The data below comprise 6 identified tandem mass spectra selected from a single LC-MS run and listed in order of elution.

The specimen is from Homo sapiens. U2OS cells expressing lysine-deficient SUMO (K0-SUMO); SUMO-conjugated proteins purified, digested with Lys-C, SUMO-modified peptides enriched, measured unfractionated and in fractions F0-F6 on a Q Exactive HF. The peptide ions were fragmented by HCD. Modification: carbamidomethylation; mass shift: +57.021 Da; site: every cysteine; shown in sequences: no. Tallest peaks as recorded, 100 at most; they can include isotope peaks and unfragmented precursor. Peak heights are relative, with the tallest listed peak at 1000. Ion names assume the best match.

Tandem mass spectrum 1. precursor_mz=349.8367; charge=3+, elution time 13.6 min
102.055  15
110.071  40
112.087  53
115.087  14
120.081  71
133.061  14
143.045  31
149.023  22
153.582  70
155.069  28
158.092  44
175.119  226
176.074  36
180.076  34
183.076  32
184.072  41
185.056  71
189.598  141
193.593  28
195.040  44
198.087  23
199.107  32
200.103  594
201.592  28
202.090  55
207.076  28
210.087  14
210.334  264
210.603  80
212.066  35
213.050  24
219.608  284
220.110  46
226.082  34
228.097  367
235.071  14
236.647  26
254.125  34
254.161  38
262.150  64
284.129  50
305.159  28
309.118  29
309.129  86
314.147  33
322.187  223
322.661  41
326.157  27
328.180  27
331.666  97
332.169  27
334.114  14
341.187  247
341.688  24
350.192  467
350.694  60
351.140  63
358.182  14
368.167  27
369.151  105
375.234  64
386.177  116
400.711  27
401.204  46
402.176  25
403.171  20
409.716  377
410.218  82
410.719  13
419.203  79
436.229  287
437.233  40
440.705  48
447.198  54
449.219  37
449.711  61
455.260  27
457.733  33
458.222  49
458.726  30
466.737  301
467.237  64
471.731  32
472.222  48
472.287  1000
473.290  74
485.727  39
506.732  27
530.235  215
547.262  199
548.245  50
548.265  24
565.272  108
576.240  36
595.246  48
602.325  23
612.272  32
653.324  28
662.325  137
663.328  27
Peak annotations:
* 175.119 = y1
* 322.187 = y2
* 436.229 = y3
* 565.272 = y4
* 662.325 = y5
* 331.666 = y5^2
* 409.716 = y6^2
* 466.737 = y7^2
* 386.177 = b3
* 193.593 = b3^2
* 612.272 = b5
* 158.092 = y1-NH3
* 305.159 = y2-NH3
* 419.203 = y3-NH3
* 547.262 = y4-H2O
* 548.245 = y4-NH3
* 322.661 = y5-H2O^2
* 400.711 = y6-H2O^2
* 401.204 = y6-NH3^2
* 457.733 = y7-H2O^2
* 458.222 = y7-NH3^2
* 212.066 = b2-H2O
* 213.050 = b2-NH3
* 368.167 = b3-H2O
* 369.151 = b3-NH3
* 595.246 = b5-NH3
* 358.182 = a3
* 102.055 = imm E
* 112.087 = imm R-NH3
* 120.081 = imm F
* 332.169 = y5^2+i
* 410.218 = y6^2+i
* 410.719 = y6^2+2i
* 437.233 = y3+i
* 458.726 = y7-NH3^2+i
* 467.237 = y7^2+i
* 548.265 = y4-H2O+i
* 663.328 = y5+i
Best match: DNRPENFR, almost certain, 99%

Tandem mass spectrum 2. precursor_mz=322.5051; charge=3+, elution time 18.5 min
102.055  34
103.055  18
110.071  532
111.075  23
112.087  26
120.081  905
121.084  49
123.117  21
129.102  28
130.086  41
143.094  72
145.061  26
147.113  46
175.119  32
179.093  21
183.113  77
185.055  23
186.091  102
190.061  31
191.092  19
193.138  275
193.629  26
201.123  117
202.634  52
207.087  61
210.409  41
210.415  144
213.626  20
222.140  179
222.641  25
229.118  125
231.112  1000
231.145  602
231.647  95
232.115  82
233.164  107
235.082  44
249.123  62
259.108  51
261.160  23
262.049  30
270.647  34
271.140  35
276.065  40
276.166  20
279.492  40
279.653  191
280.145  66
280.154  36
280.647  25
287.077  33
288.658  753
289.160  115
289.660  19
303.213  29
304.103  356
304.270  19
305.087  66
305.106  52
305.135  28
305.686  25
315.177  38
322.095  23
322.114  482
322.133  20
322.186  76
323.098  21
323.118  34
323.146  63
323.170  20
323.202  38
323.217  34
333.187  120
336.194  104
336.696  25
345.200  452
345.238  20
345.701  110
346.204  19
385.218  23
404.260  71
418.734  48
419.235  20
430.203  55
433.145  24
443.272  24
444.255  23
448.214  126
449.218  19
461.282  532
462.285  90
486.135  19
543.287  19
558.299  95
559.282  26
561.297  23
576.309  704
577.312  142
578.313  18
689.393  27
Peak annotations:
* 147.113 = y1
* 303.213 = y2
* 404.260 = y3
* 202.634 = y3^2
* 461.282 = y4
* 231.145 = y4^2
* 576.309 = y5
* 288.658 = y5^2
* 689.393 = y6
* 345.200 = y6^2
* 418.734 = y7^2
* 279.492 = y7^3
* 129.102 = y1-H2O
* 130.086 = y1-NH3
* 193.629 = y3-H2O^2
* 443.272 = y4-H2O
* 444.255 = y4-NH3
* 222.140 = y4-H2O^2
* 558.299 = y5-H2O
* 559.282 = y5-NH3
* 279.653 = y5-H2O^2
* 280.145 = y5-NH3^2
* 336.194 = y6-H2O^2
* 259.108 = b2-H2O
* 102.055 = a1
* 249.123 = a2
* 201.123 = internal LD-CO
* 229.118 = internal LD
* 233.164 = internal FL-CO
* 261.160 = internal FL
* 315.177 = internal GTR
* 430.203 = internal DGTR
* 112.087 = imm R-NH3
* 120.081 = imm F
* 121.084 = imm F+i
* 222.641 = y4-H2O^2+i
* 231.647 = y4^2+i
* 280.154 = y5-H2O^2+i
* 280.647 = y5-NH3^2+i
* 289.160 = y5^2+i
* 289.660 = y5^2+2i
* 336.696 = y6-H2O^2+i
* 345.701 = y6^2+i
* 346.204 = y6^2+2i
* 419.235 = y7^2+i
* 462.285 = y4+i
* 577.312 = y5+i
* 578.313 = y5+2i
Best match: EFLDGTRK, almost certain, 99%

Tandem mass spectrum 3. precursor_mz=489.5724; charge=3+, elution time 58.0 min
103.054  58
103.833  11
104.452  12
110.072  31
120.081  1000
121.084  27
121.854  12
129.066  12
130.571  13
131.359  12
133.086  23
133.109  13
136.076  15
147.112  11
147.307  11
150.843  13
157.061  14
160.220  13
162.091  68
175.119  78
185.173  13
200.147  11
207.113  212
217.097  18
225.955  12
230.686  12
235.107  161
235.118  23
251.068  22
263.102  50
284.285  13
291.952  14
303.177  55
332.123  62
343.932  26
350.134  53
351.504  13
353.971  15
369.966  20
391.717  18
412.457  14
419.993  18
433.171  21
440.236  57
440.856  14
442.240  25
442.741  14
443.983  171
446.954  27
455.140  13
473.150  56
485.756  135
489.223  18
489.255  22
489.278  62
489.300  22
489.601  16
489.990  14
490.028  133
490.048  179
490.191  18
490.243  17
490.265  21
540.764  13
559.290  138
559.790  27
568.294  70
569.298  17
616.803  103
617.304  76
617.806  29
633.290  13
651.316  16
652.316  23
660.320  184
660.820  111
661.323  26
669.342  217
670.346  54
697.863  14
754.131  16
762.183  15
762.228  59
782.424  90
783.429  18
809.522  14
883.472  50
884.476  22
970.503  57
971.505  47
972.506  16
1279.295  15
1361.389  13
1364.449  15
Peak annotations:
* 175.119 = y1
* 303.177 = y2
* 440.236 = y3
* 568.294 = y4
* 669.342 = y5
* 782.424 = y6
* 391.717 = y6^2
* 883.472 = y7
* 442.240 = y7^2
* 970.503 = y8
* 485.756 = y8^2
* 559.290 = y9^2
* 616.803 = y10^2
* 660.320 = y11^2
* 235.107 = b2
* 350.134 = b3
* 652.316 = y5-NH3
* 651.316 = y11-H2O^2
* 217.097 = b2-H2O
* 332.123 = b3-H2O
* 207.113 = a2
* 263.102 = internal DF
* 110.072 = imm H
* 120.081 = imm F
* 121.084 = imm F+i
* 442.741 = y7^2+i
* 559.790 = y9^2+i
* 569.298 = y4+i
* 617.304 = y10^2+i
* 617.806 = y10^2+2i
* 660.820 = y11^2+i
* 661.323 = y11^2+2i
* 670.346 = y5+i
* 783.429 = y6+i
* 884.476 = y7+i
* 971.505 = y8+i
* 972.506 = y8+2i
Best match: FSDFSTLTQHQR, almost certain, 99%

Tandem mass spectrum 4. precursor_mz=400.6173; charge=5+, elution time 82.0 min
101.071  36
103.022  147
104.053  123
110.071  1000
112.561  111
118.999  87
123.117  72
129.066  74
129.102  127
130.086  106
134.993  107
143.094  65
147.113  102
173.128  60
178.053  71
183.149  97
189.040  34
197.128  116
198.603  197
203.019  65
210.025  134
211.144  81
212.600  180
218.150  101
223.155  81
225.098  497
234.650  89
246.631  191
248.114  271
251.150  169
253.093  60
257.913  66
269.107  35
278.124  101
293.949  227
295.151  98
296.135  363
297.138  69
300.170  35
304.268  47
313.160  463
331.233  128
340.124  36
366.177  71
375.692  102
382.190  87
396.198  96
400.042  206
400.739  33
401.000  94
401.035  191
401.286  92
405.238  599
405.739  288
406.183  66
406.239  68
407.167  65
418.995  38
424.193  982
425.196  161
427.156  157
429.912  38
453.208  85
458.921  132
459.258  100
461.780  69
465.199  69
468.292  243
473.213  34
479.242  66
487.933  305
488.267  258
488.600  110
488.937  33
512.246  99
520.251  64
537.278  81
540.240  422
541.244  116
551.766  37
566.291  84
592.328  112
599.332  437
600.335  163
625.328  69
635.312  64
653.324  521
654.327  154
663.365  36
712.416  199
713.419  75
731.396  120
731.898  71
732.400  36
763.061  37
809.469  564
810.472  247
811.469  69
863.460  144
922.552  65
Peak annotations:
* 147.113 = y1
* 218.150 = y2
* 331.233 = y3
* 468.292 = y4
* 234.650 = y4^2
* 599.332 = y5
* 300.170 = y5^2
* 712.416 = y6
* 809.469 = y7
* 405.238 = y7^2
* 922.552 = y8
* 461.780 = y8^2
* 429.912 = y11^3
* 458.921 = y12^3
* 731.396 = y13^2
* 487.933 = y13^3
* 225.098 = b2
* 296.135 = b3
* 424.193 = b4
* 212.600 = b4^2
* 537.278 = b5
* 129.102 = y1-H2O
* 130.086 = y1-NH3
* 278.124 = b3-H2O
* 406.183 = b4-H2O
* 407.167 = b4-NH3
* 520.251 = b5-NH3
* 473.213 = b9-H2O^2
* 635.312 = b12-NH3^2
* 396.198 = a4
* 183.149 = internal IP-CO
* 211.144 = internal IP
* 223.155 = internal HI-CO
* 251.150 = internal HI
* 253.093 = internal DH
* 269.107 = internal MH
* 340.124 = internal SDH
* 366.177 = internal DHI
* 382.190 = internal LMH
* 427.156 = internal SSDH
* 453.208 = internal SDHI
* 479.242 = internal PLMH
* 592.328 = internal PLMHL
* 663.365 = internal PLMHLA
* 101.071 = imm Q
* 104.053 = imm M
* 110.071 = imm H
* 297.138 = b3+i
* 405.739 = y7^2+i
* 406.239 = y7^2+2i
* 425.196 = b4+i
* 459.258 = y12^3+i
* 488.267 = y13^3+i
* 488.600 = y13^3+2i
* 488.937 = y13^3+3i
* 600.335 = y5+i
* 713.419 = y6+i
* 731.898 = y13^2+i
* 732.400 = y13^2+2i
* 810.472 = y7+i
* 811.469 = y7+2i
Best match: HSAQLSSDHIIPLMHLAK at M+1, highly likely, 90%

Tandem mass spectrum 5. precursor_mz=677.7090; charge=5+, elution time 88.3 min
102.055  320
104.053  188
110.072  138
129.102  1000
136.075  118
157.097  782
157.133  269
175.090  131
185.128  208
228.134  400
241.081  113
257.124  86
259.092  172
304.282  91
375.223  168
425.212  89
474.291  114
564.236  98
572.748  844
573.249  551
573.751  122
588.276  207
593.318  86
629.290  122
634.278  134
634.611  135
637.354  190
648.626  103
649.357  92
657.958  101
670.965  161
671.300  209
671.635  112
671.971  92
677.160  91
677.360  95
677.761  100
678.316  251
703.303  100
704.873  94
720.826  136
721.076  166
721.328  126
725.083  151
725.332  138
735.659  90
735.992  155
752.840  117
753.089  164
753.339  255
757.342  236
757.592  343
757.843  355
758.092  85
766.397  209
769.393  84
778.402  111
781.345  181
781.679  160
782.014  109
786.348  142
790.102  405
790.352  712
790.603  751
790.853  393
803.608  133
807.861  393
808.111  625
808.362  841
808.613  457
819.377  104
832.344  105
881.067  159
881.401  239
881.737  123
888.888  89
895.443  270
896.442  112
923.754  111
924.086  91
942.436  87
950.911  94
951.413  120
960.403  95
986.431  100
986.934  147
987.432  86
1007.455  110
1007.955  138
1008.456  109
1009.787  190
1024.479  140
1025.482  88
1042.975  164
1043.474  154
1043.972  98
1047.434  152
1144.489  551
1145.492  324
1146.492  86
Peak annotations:
* 425.212 = y3
* 588.276 = y4
* 703.303 = y5
* 832.344 = y6
* 960.403 = y7
* 1047.434 = y8
* 1144.489 = y9
* 572.748 = y9^2
* 629.290 = y10^2
* 888.888 = y15^2
* 670.965 = y17^3
* 735.659 = y19^3
* 781.345 = y20^3
* 881.067 = y22^3
* 923.754 = y23^3
* 157.097 = b1
* 228.134 = b2
* 564.236 = y9-NH3^2
* 986.934 = b17-H2O^2
* 129.102 = a1
* 102.055 = imm E
* 104.053 = imm M
* 110.072 = imm H
* 136.075 = imm Y
* 573.249 = y9^2+i
* 573.751 = y9^2+2i
* 671.300 = y17^3+i
* 671.635 = y17^3+2i
* 671.971 = y17^3+3i
* 735.992 = y19^3+i
* 781.679 = y20^3+i
* 782.014 = y20^3+2i
* 881.401 = y22^3+i
* 881.737 = y22^3+2i
* 924.086 = y23^3+i
* 987.432 = b17-H2O^2+i
* 1145.492 = y9+i
* 1146.492 = y9+2i
Best match: (+43.01)-LAMEQQWLHGHPHMHGGHLPSQEDYYSR, almost certain, 99%

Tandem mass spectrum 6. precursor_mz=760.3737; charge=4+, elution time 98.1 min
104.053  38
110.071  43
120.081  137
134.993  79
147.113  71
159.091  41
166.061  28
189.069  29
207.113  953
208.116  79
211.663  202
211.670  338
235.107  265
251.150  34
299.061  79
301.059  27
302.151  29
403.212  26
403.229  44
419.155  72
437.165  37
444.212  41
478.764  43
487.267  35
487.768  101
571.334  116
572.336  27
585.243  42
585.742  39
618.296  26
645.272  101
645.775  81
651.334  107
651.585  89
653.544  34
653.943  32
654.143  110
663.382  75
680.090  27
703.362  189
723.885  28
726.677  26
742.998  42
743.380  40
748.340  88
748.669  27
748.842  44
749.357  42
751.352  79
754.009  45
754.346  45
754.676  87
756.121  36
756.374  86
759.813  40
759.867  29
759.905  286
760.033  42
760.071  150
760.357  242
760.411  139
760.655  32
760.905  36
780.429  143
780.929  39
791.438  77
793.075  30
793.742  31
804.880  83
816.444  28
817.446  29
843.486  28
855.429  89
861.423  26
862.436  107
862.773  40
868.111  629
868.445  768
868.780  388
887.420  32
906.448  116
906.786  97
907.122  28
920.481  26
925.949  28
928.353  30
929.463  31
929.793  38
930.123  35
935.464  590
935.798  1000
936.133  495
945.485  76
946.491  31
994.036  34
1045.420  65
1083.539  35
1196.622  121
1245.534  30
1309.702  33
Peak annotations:
* 147.113 = y1
* 207.113 = y3^2
* 855.429 = y7
* 1083.539 = y9
* 1196.622 = y10
* 1309.702 = y11
* 723.885 = y12^2
* 780.429 = y13^2
* 994.036 = y17^2
* 793.075 = y21^3
* 868.111 = y23^3
* 906.448 = y24^3
* 680.090 = y24^4
* 935.464 = y25^3
* 235.107 = b2
* 437.165 = b4
* 419.155 = b4-H2O
* 756.121 = precursor-NH3^4
* 251.150 = internal IH
* 110.071 = imm H
* 120.081 = imm F
* 756.374 = precursor-NH3^4+i
* 780.929 = y13^2+i
* 868.445 = y23^3+i
* 868.780 = y23^3+2i
* 906.786 = y24^3+i
* 907.122 = y24^3+2i
* 935.798 = y25^3+i
* 936.133 = y25^3+2i
Best match: SFSDPQSSTDRVGDIHILEVTNNLEHK, almost certain, 99%